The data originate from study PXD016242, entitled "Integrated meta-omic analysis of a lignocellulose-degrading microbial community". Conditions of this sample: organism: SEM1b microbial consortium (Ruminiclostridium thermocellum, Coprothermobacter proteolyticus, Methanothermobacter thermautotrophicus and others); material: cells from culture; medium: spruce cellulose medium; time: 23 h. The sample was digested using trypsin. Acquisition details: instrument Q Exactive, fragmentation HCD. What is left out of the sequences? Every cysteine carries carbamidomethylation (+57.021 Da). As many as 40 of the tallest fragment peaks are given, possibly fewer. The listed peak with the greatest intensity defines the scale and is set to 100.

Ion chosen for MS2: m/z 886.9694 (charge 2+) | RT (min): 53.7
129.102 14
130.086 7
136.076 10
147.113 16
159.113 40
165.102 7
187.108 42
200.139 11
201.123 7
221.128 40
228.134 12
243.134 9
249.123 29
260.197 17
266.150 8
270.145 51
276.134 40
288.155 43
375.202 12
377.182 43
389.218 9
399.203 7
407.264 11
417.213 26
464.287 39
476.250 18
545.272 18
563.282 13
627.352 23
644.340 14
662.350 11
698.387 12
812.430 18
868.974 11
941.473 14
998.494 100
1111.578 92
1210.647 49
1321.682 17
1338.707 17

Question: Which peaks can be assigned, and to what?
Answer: 129.102 -> y1-H2O+; 130.086 -> y1-NH3+; 136.076 -> immonium Y; 147.113 -> y1+; 159.113 -> a2+; 187.108 -> b2+; 200.139 -> int(QV-CO); 201.123 -> int(VT); 221.128 -> int(TF-CO); 228.134 -> int(QV); 249.123 -> int(TF); 260.197 -> y2+; 270.145 -> b3-H2O+; 276.134 -> int(FQ); 288.155 -> b3+; 375.202 -> int(FQV); 377.182 -> int(TFQ); 407.264 -> y3+; 417.213 -> b4-H2O+; 464.287 -> y4+; 476.250 -> int(VTFQ); 545.272 -> b5-H2O+; 563.282 -> b5+; 627.352 -> y5+; 644.340 -> b6-H2O+; 662.350 -> b6+; 698.387 -> y6+; 812.430 -> y7+; 941.473 -> y8+; 998.494 -> y9+; 1111.578 -> y10+; 1210.647 -> y11+; 1321.682 -> y12-NH3+; 1338.707 -> y12+

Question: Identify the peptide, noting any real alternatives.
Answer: SVTFQVIGENAYGFLK
How sure: 0.99

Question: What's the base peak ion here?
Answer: That peak, m/z 998.494, is y9+: the last 9 residues (GENAYGFLK), charge 1+.

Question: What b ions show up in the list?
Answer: b2, b3, b5 and b6.

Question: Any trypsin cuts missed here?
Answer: Zero missed sites.